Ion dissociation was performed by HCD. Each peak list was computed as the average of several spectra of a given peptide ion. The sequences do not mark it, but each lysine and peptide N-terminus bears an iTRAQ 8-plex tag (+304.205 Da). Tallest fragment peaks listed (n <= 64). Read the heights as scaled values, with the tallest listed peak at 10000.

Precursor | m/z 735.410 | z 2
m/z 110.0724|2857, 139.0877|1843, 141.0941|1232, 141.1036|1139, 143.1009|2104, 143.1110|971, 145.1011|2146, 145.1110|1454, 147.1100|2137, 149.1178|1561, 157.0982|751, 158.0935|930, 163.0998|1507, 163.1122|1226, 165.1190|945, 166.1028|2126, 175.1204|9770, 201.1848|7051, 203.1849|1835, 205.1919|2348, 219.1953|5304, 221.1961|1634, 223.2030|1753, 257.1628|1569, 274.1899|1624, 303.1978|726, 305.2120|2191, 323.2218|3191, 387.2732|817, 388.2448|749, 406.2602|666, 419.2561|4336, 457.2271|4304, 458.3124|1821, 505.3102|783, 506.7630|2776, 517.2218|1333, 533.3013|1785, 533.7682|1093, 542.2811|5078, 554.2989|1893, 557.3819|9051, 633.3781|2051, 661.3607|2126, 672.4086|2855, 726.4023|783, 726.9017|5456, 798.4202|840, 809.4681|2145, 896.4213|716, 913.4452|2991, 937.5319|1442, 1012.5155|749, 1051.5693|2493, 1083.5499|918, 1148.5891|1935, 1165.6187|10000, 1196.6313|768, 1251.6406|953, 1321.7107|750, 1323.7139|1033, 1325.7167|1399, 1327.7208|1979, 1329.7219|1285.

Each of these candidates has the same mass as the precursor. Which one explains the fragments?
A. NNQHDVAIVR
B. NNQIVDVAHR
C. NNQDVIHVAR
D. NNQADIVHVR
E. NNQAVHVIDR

A fits best.

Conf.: 0.99
Explained peaks: [(110.07, "imm(H)"), (158.09, "y1-NH3+"), (175.12, "y1+"), (257.16, "y2-NH3+"), (274.19, "y2+"), (305.21, "tag ion"), (387.27, "y3+"), (419.26, "b1+"), (457.23, "b5++"), (458.31, "y4+"), (505.31, "a2+"), (506.76, "b6++"), (533.30, "b2+"), (533.77, "b7-NH3++"), (542.28, "b7++"), (557.38, "y5+"), (661.36, "b3+"), (672.41, "y6+"), (726.40, "prec-H2O++"), (726.90, "prec-NH3++"), (798.42, "b4+"), (809.47, "y7+"), (896.42, "b5-NH3+"), (913.45, "b5+"), (937.53, "y8+"), (1012.52, "b6+"), (1051.57, "y9+"), (1083.55, "b7+"), (1196.63, "b8+")]